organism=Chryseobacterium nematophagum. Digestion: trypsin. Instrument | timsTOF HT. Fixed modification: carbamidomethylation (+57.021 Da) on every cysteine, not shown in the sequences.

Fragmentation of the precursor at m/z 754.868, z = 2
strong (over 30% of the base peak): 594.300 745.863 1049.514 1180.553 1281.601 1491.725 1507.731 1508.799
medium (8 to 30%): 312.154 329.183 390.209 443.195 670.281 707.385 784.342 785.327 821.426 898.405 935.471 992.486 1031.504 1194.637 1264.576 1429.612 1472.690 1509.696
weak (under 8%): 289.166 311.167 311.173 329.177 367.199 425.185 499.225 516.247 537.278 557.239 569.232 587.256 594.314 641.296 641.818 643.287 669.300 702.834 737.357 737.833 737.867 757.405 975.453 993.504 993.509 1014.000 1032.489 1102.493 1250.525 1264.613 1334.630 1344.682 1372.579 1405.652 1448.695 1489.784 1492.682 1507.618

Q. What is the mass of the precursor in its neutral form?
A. It is 1507.721 Da, since (m/z − 1.00728) × 2 gives that value.

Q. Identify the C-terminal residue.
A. Residue: arginine (R).

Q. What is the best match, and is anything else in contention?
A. QVTMGGNNLGFTGGR (0.99)

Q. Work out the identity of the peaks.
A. {"289.17": "y3", "311.17": "b3-H2O", "312.15": "b3-NH3", "329.18": "b3", "390.21": "y4", "443.20": "b4-NH3", "537.28": "y5", "557.24": "b6-NH3", "594.30": "y6", "707.39": "y7", "745.86": "prec-H2O++", "784.34": "b8-H2O", "785.33": "b8-NH3", "821.43": "y8", "898.41": "b9-NH3", "935.47": "y9", "992.49": "y10", "1031.50": "y11-H2O", "1032.49": "y11-NH3", "1049.51": "y11", "1102.49": "b11-NH3", "1180.55": "y12", "1264.58": "y13-NH3", "1281.60": "y13", "1334.63": "b14"}

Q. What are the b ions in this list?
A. b3 and b14.

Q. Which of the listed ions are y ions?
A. y3, y4, y5, y6, y7, y8, y9, y10, y11, y12 and y13.

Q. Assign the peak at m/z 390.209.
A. Peak at m/z 390.209, assigned y4: the last 4 residues (TGGR), charge 1+.